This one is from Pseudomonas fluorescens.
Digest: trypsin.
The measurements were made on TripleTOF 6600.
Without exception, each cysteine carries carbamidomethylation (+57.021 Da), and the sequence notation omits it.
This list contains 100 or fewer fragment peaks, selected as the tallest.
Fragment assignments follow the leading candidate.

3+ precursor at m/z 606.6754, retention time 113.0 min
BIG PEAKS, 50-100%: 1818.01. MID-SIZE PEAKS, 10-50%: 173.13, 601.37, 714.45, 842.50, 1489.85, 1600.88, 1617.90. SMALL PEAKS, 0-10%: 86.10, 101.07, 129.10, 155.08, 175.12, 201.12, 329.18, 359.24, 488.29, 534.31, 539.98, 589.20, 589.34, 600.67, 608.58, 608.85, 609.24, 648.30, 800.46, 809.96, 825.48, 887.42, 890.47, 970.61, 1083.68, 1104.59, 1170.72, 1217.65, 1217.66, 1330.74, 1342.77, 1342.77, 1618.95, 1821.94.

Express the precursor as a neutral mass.
With 1.00728 as the proton mass, (m/z − 1.00728) × 3 = 1817.004 Da.

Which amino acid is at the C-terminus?
R (arginine).

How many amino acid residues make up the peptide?
Number of residues: 16.

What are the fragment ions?
359.24 y3, 488.29 y4, 601.37 y5, 714.45 y6, 842.50 y7, 970.61 y8, 1083.68 y9, 1170.72 y10, 1342.77 y12, 1489.85 y13, 1617.90 y14, 201.12 b2, 329.18 b3, 648.30 b6, 1104.59 b10, 1217.65 b11, 1330.74 b12, 825.48 y7-17, 1600.88 y14-17, 800.46 y14-18(2+), 173.13 a2, 600.67 p-18(3+), 1818.01 p, 86.10 imm(L/I), 101.07 imm(Q)

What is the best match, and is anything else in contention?
SLQFGDSLKQLLEALR
How sure: secure
Other candidates: none

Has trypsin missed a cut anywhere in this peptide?
1: after K9.

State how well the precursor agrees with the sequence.
-0.2 ppm, based on a calculated m/z of 606.6755.